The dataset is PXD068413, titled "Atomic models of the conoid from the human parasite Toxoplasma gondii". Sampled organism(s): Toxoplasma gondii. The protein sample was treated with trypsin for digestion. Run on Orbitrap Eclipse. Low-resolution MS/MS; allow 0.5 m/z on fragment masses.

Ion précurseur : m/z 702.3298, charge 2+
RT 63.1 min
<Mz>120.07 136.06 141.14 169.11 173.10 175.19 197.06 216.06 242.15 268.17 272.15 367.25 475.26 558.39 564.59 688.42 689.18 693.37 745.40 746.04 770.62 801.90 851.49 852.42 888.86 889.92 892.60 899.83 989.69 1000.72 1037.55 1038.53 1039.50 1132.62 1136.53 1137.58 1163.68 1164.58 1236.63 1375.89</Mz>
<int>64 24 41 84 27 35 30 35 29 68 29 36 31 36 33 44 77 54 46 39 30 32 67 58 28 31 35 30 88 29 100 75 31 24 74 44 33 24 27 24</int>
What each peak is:
* 141.14 = a2
* 169.11 = b2
* 175.19 = y1
* 268.17 = b3
* 272.15 = y2-17
* 367.25 = b4
* 475.26 = y3
* 693.37 = precursor-18^2
* 851.49 = y6
* 1037.55 = y7
* 1038.53 = y7 13C
* 1136.53 = y8
* 1137.58 = y8 13C
Leading candidate: APVVWTC(cam)DWNR [secure, 99%]
Molecular formula: C63H90N18O17S | Mass error: -0.1 ppm | From protein: Polypeptide n-acetylgalactosaminyltransferase 12, putative (TGME49_258770, A0A125YYQ7) | Protein's organism: Toxoplasma gondii | Precursor neutral mass: 1402.645 Da | Residues whose order the peaks leave open: A1-P2, T6-D8, W9-N10